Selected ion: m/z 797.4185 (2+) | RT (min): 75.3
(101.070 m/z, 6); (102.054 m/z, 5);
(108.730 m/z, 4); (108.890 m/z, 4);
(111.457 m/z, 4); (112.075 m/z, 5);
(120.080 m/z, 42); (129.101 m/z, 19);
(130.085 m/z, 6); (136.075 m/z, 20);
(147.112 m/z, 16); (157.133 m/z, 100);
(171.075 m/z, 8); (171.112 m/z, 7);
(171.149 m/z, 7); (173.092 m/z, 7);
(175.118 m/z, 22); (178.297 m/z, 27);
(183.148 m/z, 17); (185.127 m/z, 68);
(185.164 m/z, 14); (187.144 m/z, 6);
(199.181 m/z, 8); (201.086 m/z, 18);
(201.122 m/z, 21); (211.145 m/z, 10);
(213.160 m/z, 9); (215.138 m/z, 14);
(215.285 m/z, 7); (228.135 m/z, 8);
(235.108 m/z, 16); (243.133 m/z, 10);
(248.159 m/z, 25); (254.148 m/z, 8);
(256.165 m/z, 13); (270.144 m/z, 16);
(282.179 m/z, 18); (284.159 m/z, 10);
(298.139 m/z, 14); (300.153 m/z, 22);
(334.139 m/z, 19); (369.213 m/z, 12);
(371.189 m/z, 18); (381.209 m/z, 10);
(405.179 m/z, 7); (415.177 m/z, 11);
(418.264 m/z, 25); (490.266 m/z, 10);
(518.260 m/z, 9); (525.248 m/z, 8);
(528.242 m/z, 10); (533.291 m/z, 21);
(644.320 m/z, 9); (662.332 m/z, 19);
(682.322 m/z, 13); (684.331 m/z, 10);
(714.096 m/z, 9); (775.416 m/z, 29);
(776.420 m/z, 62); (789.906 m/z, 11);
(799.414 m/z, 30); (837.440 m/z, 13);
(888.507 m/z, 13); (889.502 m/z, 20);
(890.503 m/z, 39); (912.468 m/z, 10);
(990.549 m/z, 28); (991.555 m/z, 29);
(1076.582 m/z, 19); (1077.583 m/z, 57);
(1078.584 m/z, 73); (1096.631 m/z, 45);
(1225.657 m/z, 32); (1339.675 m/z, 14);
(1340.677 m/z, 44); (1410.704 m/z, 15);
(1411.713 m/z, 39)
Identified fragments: 147.112 y1; 248.159 y2; 418.264 y4; 533.291 y5; 662.332 y6; 775.416 y7; 888.507 y8; 1076.582 y10; 185.127 b2; 256.165 b3; 371.189 b4; 518.260 b5; 129.101 y1-H2O; 130.085 y1-NH3; 644.320 y6-H2O; 157.133 a2; 490.266 a5; 300.153 int LAD; 334.139 int ADF; 102.054 immonium E; 120.080 immonium F
Top candidate: ALADFSTILEDGITK, near certain, 99%
Mods: none; Molecular formula: C71H116N16O25; Theoretical neutral mass: 1592.8298 Da; Error: -4.6 ppm; Matched intensity: 34%; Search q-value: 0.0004; Protein's organism: Methanococcus maripaludis; Order taken from the database: A1-L2, S6-T7, G12-I13

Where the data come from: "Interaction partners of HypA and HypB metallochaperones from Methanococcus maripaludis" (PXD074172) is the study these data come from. organism=Methanococcus maripaludis. Experimental condition: material: Strep-Tactin affinity-purified protein complexes. The enzyme used for digestion was trypsin. Recorded on Orbitrap Fusion Lumos.